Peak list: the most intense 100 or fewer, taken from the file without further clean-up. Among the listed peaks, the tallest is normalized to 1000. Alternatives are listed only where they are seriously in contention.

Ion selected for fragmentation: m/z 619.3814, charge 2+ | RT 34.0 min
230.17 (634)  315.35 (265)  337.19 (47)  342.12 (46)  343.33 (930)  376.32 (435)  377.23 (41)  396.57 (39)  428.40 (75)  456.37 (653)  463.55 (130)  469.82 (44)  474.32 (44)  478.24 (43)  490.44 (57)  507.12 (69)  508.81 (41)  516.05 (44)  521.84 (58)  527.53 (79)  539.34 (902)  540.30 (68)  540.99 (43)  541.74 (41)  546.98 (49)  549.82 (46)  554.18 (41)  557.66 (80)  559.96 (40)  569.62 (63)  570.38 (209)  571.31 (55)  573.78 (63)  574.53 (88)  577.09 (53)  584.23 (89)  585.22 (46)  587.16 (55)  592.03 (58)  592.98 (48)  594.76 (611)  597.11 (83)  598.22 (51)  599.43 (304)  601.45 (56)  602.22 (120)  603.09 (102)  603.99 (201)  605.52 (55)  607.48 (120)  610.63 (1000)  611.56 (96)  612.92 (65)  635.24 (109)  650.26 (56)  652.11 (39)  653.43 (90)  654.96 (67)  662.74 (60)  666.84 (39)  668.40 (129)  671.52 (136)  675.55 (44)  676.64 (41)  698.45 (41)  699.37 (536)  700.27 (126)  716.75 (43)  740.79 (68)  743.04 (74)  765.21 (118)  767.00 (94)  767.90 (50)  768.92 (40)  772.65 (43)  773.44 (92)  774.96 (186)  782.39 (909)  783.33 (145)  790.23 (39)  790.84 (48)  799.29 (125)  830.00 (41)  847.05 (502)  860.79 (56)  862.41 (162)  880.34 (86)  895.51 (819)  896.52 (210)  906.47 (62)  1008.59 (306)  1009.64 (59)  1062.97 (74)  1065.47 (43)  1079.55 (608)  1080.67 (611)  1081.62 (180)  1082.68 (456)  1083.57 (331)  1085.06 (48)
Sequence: (tmt)-LLGEGYK(tmt), 60%
Measured neutral mass: 1236.748 Da
Annotated peaks: 610.63: prec-H2O^2, 343.33: b1, 782.39: y5, 539.34: y2, 895.51: y6, 456.37: b2, 699.37: b5, 376.32: y1, 315.35: a1, 896.52: y6 M+1, 862.41: b6, 783.33: y5 M+1, 700.27: b5 M+1, 428.40: a2, 540.30: y2 M+1, 377.23: y1 M+1

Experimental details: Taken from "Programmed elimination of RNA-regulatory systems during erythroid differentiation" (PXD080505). The study's record names Homo sapiens and Mus musculus. The study asks how the CTLH (GID) ubiquitin ligase complex, directed by YPEL5, eliminates RNA-regulatory proteins during late erythropoiesis. These runs are the 12 basic reversed-phase fractions of one TMT-multiplexed proteomics experiment on sorted blood reticulocytes, apparently comparing mice deficient in UBE2H or MAEA (CTLH pathway components) with controls. Experimental condition: material: sorted blood reticulocytes; method: TMT multiplexed, SPS-MS3 with FAIMS; fraction: BPRP fraction 11. Proteolysis: trypsin. Fragment ions were generated by CID. Fragments were measured at unit resolution, so match them within 0.5 m/z.